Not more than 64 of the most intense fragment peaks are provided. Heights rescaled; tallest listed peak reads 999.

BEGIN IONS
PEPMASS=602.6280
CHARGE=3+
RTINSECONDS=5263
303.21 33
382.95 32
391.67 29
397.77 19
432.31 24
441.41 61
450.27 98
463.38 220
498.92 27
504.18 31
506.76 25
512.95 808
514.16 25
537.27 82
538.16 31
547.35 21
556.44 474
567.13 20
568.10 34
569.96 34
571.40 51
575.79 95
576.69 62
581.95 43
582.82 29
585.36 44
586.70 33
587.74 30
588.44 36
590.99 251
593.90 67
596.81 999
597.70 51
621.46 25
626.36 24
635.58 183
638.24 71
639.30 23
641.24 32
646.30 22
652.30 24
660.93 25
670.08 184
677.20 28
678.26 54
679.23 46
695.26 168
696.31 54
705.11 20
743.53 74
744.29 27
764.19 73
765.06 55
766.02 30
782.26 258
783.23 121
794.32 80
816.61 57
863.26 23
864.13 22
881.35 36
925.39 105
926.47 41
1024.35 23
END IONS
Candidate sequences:
- (tmt)-SSFDQMVSGTSFQR [0.99]
Theoretical neutral mass: 1804.8617 Da; Mass error: +0.3 ppm; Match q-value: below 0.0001; Protein match: 2-oxoglutarate dehydrogenase-like, mitochondrial (Ogdhl, E9Q7L0); Species: Mus musculus; Stretches of unproven order: S1-Q5, Q13-R14
Fragment matches:
303.21: y2
391.67: y7^2
450.27: y3
463.38: b6^2
506.76: y9^2
512.95: b7^2
537.27: y4
538.16: y4+i
556.44: b8^2
575.79: b9-H2O^2
596.81: prec-H2O^3
635.58: b10^2
638.24: y5
639.30: y5+i
678.26: y6-NH3
695.26: y6
696.31: y6+i
782.26: y7
783.23: y7+i
794.32: b5
881.35: y8
925.39: b6
926.47: b6+i
1024.35: b7

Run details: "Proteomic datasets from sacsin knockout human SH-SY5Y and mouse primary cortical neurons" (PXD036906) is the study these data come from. The analysed material came from Mus musculus. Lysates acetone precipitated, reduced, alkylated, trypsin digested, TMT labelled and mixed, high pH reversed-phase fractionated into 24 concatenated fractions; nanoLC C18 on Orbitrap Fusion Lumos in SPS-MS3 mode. The proteins underwent trypsin digestion. Precursors were fragmented using CID. Fragment m/z values are accurate only to about 0.5.